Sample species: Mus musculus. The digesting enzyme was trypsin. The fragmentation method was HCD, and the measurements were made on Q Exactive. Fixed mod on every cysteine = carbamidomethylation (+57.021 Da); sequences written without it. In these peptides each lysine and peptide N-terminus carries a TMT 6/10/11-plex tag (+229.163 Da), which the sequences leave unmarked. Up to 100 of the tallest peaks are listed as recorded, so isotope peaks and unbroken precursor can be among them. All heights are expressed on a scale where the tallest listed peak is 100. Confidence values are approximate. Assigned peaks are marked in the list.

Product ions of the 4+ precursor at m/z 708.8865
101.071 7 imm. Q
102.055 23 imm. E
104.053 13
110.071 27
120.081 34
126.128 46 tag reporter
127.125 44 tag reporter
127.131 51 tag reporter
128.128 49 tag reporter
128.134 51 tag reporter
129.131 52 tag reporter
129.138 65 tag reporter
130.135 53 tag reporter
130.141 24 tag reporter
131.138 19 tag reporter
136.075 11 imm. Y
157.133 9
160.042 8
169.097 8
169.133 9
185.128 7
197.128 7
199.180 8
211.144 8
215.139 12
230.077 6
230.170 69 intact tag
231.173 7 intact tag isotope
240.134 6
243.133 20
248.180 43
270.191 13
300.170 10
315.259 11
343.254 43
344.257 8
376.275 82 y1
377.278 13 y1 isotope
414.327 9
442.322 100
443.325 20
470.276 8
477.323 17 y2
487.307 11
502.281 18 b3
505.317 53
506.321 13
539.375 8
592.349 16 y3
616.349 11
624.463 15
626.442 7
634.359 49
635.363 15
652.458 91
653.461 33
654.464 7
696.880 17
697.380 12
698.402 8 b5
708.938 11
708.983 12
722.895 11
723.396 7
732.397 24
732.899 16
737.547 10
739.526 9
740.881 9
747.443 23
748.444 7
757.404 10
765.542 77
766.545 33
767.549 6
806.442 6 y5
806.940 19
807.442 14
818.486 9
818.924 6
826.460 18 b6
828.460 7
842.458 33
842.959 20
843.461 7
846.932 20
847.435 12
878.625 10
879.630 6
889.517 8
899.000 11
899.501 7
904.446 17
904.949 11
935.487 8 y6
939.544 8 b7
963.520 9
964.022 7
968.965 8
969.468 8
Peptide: NSAPVQILQEYVNLVEDVDTK
Probability correct: 90%
Monoisotopic mass: 2831.5322 Da; Error: -5.4 ppm; Explained intensity: 37%; Cleavages seen: 9 of 20; Protein match: Spermatogenesis-defective protein 39 homolog (Vipas39, Q8BGQ1); Taxon: Mus musculus; Measured neutral mass: 2831.517 Da